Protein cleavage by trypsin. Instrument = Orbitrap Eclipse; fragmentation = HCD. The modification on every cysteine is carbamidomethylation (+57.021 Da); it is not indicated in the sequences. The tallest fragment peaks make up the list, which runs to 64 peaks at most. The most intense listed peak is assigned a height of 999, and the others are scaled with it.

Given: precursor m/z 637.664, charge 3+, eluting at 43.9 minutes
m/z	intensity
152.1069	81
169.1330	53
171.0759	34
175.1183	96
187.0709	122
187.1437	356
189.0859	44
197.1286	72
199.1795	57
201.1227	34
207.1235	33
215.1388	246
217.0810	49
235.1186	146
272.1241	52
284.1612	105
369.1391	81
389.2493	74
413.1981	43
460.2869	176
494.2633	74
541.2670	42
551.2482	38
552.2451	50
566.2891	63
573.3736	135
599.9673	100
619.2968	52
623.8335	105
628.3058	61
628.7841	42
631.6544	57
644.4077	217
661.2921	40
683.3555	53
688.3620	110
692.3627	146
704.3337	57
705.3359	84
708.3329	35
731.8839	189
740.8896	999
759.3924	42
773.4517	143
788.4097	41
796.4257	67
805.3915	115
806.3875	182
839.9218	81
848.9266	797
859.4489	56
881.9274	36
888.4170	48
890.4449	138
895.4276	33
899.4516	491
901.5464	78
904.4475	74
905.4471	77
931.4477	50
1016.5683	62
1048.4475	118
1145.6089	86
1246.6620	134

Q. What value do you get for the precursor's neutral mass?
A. (m/z − 1.00728) × 3 = 1909.970 Da.

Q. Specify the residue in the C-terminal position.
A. Arginine, symbol R.

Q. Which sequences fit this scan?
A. LTSEPHTEDKEALATIR, 0.99

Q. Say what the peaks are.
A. int TS-H2O = 171.0759 | y1 = 175.1183 | a2 = 187.1437 | int TS = 189.0859 | b2-H2O = 197.1286 | int PH-CO = 207.1235 | b2 = 215.1388 | int SE = 217.0810 | int PH = 235.1186 | b3-H2O = 284.1612 | y3 = 389.2493 | b4-H2O = 413.1981 | y4 = 460.2869 | y15+++ = 566.2891 | y5 = 573.3736 | y16+++ = 599.9673 | y11++ = 623.8335 | parent-H2O+++ = 631.6544 | y6 = 644.4077 | b12-NH3++ = 661.2921 | y12-H2O++ = 683.3555 | y12++ = 692.3627 | int PHTEDK = 708.3329 | y13-H2O++ = 731.8839 | y13++ = 740.8896 | y7 = 773.4517 | y15-H2O++ = 839.9218 | y15++ = 848.9266 | y16-H2O++ = 890.4449 | y16++ = 899.4516 | y8 = 901.5464 | y9 = 1016.5683 | y10 = 1145.6089 | y11 = 1246.6620